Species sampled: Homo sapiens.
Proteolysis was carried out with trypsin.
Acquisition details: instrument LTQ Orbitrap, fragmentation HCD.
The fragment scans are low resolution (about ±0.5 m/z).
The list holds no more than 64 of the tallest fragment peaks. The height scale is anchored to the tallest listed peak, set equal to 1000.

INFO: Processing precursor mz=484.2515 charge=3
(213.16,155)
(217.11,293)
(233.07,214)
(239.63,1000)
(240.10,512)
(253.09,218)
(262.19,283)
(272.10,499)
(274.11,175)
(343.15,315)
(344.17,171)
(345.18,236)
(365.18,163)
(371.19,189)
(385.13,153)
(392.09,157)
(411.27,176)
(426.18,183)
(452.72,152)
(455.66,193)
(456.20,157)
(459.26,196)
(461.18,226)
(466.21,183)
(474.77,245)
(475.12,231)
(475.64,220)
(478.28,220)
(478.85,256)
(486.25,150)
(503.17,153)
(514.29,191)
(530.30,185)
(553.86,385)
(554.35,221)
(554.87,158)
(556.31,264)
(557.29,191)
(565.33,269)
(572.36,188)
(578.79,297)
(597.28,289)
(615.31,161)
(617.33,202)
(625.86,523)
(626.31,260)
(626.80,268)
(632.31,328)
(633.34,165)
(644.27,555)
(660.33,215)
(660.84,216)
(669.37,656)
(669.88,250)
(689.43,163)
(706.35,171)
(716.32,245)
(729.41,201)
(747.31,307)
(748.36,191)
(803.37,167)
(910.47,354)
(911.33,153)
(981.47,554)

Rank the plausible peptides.
[Acetyl]-ASGSGTKNLDFRR
Conf.: almost certain
Other contenders: none found

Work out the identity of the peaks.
{"239.63": "y3^2+", "345.18": "b4", "474.77": "y7^2+", "478.28": "y3", "503.17": "b6", "553.86": "y9^2+", "597.28": "y10^2+", "625.86": "y11^2+", "669.37": "y12^2+", "706.35": "y5"}

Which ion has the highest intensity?
At m/z 239.63: y3^2+, corresponding to the last 3 residues (FRR), charge 2+.